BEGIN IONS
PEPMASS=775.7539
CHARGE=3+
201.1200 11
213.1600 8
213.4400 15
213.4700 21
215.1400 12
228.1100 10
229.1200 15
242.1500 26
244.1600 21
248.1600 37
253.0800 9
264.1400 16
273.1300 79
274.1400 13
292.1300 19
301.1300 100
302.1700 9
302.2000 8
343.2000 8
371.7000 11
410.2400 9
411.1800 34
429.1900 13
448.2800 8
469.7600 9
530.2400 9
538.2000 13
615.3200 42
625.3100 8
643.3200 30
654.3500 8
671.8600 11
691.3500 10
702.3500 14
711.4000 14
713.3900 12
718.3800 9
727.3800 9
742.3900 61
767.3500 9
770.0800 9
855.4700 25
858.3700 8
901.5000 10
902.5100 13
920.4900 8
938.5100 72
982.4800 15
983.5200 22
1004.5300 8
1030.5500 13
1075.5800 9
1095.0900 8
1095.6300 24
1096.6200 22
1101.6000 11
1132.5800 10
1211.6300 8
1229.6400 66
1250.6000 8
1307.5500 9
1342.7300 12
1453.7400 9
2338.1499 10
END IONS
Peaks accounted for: 213.1600: internal-LV, 215.1400: internal-TL, 242.1500: internal-IQ, 248.1600: y2, 273.1300: a2, 292.1300: internal-YQ, 301.1300: b2, 302.1700: internal-TVT, 343.2000: internal-QTL, 371.7000: b6^2+, 411.1800: b3-H2O, 429.1900: b3, 448.2800: y4, 469.7600: y8^2+, 530.2400: b4, 615.3200: y11^2+, 625.3100: b5-H2O, 643.3200: b5, 671.8600: y12^2+, 691.3500: internal-PQHQTV, 713.3900: y6, 727.3800: y13-NH3^2+, 742.3900: b6, 770.0800: prec-NH3^3+, 855.4700: b7, 920.4900: y8-H2O, 938.5100: y8, 983.5200: b8, 1030.5500: b18-H2O^2+, 1075.5800: y9, 1096.6200: b9, 1132.5800: y10, 1211.6300: y11-H2O, 1229.6400: y11, 1342.7300: y12, 1453.7400: y13-NH3
Peptide call: HYQTLVIQLPGHPQHQTVTK 99%
Mods: none; Chemical formula: C105H165N31O29; Calculated mass: 2324.2389 Da; Mass error: +0.4 ppm; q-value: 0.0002; Source protein: Desmoplakin (Dsp, F1LMV6); Organism: Rattus norvegicus

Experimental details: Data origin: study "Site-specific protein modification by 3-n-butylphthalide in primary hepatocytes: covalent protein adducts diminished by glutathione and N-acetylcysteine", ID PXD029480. Organism: Rattus norvegicus. Proteolytic enzyme: trypsin. The measurements were made on Q Exactive HF-X.